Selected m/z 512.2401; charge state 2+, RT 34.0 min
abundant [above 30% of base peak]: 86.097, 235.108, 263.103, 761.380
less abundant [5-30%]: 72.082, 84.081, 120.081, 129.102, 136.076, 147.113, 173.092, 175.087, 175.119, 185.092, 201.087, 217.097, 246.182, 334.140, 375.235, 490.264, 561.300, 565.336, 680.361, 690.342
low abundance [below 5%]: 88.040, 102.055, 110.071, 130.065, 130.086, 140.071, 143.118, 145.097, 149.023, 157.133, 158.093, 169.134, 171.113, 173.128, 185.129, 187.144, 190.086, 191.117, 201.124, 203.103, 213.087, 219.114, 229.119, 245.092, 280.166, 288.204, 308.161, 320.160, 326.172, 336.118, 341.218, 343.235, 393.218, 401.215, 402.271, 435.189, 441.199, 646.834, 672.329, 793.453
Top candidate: DFAEADSIR, 99%
Modifications: none
Molecular formula: C43H66N12O17
Error: -1.2 ppm
Protein match: Cysteine--tRNA ligase (cysS1, Q0RBP0)
Residues: 428-436
Precursor neutral mass: 1022.466 Da
Order not fixed by the main ion series: D1-F2
Peak identities:
175.119: y1
288.204: y2
375.235: y3
490.264: y4
561.300: y5
690.342: y6
761.380: y7
263.103: b2
334.140: b3
158.093: y1-NH3
672.329: y6-H2O
245.092: b2-H2O
88.040: a1
235.108: a2
173.092: int. AE-CO
173.128: int. SI-CO
191.117: int. FA-CO
201.087: int. AE
201.124: int. SI
219.114: int. FA
86.097: imm. L/I
102.055: imm. E
120.081: imm. F

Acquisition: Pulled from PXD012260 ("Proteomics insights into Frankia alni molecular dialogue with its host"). The sample is from Frankia alni ACN14a. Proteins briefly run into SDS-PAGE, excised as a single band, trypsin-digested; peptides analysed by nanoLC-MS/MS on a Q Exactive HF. Sample conditions: strain: ACN14a. Protease used: trypsin.